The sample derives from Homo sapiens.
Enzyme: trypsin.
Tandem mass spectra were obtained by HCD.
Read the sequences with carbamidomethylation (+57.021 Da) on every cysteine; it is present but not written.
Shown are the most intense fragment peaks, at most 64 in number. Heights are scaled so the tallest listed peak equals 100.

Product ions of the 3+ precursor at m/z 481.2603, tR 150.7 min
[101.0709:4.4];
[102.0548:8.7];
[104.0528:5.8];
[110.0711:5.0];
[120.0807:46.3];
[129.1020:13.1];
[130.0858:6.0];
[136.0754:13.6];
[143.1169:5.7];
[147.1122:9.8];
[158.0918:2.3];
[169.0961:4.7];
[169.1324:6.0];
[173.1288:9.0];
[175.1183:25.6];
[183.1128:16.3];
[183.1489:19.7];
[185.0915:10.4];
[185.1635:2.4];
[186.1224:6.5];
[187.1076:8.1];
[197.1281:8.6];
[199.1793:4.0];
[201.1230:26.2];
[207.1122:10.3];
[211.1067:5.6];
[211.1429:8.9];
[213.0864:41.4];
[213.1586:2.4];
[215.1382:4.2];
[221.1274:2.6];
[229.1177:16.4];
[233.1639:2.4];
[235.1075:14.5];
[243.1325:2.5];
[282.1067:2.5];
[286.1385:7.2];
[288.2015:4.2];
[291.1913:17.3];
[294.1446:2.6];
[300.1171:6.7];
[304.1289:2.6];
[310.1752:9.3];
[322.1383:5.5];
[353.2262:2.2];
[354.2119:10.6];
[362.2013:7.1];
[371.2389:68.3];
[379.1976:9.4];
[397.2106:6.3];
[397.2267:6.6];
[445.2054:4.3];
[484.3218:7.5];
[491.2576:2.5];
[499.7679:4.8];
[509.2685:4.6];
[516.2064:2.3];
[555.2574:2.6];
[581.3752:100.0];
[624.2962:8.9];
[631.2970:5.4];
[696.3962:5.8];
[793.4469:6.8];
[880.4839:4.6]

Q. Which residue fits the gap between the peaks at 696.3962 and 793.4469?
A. Observed difference: 97.0507. Matching residue: proline (P). Residue mass: 97.0528.

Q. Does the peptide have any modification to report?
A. No, there is none to report.

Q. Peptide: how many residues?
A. The peptide has 13 residues.

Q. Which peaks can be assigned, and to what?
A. 175.1183 (y1), 371.2389 (y3), 186.1224 (y3++), 484.3218 (y4), 581.3752 (y5), 291.1913 (y5++), 696.3962 (y6), 793.4469 (y7), 397.2267 (y7++), 880.4839 (y8), 229.1177 (b2), 158.0918 (y1-NH3), 353.2262 (y3-H2O), 354.2119 (y3-NH3), 211.1067 (b2-H2O), 310.1752 (b3-H2O), 397.2106 (b4-H2O), 631.2970 (b6-H2O), 102.0548 (a1), 201.1230 (a2), 169.0961 (internal-VS-H2O), 169.1324 (internal-PV-CO), 183.1489 (internal-PL-CO), 185.0915 (internal-SP), 187.1076 (internal-VS), 197.1281 (internal-PV), 207.1122 (internal-SF-CO), 211.1429 (internal-PL), 213.0864 (internal-PD), 235.1075 (internal-SF), 282.1067 (internal-SPD-H2O), 300.1171 (internal-SPD), 304.1289 (internal-SFS-H2O), 322.1383 (internal-SFS), 120.0807 (immonium F)

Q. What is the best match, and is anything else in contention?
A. EVVSFSPDPLPVR
Confidence: 99%

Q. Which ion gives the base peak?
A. The peak at m/z 581.3752 is the ion y5, which here means the last 5 residues (PLPVR), charge 1+.